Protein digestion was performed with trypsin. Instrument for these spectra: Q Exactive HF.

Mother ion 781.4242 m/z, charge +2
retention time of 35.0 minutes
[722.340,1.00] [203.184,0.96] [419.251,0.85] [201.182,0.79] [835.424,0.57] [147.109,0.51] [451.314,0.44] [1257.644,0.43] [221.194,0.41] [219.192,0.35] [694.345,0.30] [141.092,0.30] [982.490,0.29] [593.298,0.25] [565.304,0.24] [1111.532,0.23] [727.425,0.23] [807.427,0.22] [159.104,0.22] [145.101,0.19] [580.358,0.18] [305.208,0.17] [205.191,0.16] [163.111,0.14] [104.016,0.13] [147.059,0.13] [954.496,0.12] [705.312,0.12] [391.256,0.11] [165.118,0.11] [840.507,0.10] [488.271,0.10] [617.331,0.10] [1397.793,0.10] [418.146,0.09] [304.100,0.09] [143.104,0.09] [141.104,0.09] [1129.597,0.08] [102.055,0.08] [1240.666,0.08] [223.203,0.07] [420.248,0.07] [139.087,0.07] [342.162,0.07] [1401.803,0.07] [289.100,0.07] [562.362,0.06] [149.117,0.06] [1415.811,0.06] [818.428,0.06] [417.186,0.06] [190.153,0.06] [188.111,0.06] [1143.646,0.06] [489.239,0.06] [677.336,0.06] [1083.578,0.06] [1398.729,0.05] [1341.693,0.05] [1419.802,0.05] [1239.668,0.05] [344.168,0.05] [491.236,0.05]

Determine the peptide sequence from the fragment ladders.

The precursor at m/z 781.4242 with charge 2+ has a neutral mass of 1560.834 Da.

y series (read from the C-terminus; start 19.018, water plus a proton):
y1 451.314: +432.296 = K(+304.21)
y2 580.358: +129.044 = E
y3 727.425: +147.067 = F
y4 840.507: +113.082 = L/I
Whole peptide (MH+) minus the last y ion: 721.33 = an unresolved gap

In the b series, reading runs from the N-terminus and begins at a proton (1.007):
b1 419.251: +418.244 = N with the terminal +304.21
b? 593.298: +174.047 = a gap consistent with S + S
b? 722.340: +129.042 = E
b? 835.424: +113.084 = L/I
b? 982.490: +147.066 = F
b? 1111.532: +129.042 = E
Beyond the last b ion, up to the whole peptide (MH+, less water): 432.30 = K(+304.21)

The steps fix (+304.21)-N[174.047 Da]ELFEK(+304.21), where a mass stands for residues that they leave open. Mass does not tell L from I, so L stands for either.

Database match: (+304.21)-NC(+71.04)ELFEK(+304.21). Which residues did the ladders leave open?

C(+71.04) weighs 174.046, for the gap of 174.047.
Whole peptide: calculated 1560.843 Da, measured 1560.834.

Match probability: 0.90
Explained peaks: 102.055 [immonium E]; 391.256 [a1]; 419.251 [b1]; 451.314 [y1]; 565.304 [a2]; 580.358 [y2]; 593.298 [b2]; 694.345 [a3]; 705.312 [b3-NH3]; 722.340 [b3]; 727.425 [y3]; 807.427 [a4]; 835.424 [b4]; 840.507 [y4]; 954.496 [a5]; 982.490 [b5]; 1111.532 [b6]